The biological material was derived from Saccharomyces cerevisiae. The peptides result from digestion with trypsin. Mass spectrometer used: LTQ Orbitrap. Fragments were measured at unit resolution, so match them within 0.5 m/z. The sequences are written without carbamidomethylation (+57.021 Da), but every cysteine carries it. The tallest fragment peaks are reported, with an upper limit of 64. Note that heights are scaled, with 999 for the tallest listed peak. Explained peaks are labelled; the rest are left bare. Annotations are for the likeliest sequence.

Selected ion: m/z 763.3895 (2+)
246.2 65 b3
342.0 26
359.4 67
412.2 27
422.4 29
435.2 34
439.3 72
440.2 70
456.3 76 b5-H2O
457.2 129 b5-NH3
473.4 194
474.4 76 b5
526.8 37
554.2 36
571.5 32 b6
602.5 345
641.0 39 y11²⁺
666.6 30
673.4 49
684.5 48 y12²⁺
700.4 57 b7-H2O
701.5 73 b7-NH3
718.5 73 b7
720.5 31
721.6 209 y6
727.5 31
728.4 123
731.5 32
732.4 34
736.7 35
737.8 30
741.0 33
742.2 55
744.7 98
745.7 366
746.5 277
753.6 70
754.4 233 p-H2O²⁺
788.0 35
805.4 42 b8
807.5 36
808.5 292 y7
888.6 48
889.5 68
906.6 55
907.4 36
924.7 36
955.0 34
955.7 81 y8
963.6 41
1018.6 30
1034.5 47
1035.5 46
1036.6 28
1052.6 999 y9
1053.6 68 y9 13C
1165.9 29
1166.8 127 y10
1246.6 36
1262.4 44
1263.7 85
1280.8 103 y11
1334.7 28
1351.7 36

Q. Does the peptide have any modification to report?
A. Yes, it carries a heavy SILAC label on R14.

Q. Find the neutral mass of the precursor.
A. 1524.764 Da. Working: subtract the proton mass 1.00728 from the m/z, then multiply by 2.

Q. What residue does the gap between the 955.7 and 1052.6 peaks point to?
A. The step is 96.9; proline (P) has residue mass 97.1 and matches it.

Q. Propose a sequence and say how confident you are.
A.
#1 TGSNNPFSLENIAR(+6.02) | high